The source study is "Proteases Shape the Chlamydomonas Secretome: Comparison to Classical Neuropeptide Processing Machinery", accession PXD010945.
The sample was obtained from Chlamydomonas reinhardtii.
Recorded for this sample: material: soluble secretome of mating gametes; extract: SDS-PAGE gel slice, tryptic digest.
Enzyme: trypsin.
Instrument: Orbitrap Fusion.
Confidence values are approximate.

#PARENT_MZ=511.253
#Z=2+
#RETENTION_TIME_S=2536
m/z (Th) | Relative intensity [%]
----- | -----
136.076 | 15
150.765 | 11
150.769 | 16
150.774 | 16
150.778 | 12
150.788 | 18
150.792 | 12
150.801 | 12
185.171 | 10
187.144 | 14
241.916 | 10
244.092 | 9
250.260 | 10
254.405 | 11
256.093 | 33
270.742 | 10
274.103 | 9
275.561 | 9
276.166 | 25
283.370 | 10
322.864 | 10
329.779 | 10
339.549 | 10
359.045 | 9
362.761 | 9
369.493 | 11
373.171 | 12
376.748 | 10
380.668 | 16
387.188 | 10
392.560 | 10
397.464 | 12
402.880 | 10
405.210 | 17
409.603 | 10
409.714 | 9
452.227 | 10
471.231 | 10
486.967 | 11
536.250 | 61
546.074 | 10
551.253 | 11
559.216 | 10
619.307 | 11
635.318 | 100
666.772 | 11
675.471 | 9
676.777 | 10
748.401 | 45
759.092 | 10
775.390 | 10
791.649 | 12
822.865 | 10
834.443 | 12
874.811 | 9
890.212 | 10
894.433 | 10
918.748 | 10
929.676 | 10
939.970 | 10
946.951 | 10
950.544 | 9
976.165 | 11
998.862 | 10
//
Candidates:
- GSEIVMETR [0.99]
Modifications: none | Theoretical neutral mass: 1020.4910 Da | Cleavages seen: 5 of 8 | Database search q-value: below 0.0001 | Taxon: Chlamydomonas reinhardtii | Measured neutral mass: 1020.491 Da | Order not fixed by the main ion series: G1-E3, T8-R9
Fragment matches: 635.318 = y5 | 536.250 = y4 | 748.401 = y6 | 256.093 = b3-H2O | 276.166 = y2 | 405.210 = y3 | 387.188 = b4 | 274.103 = b3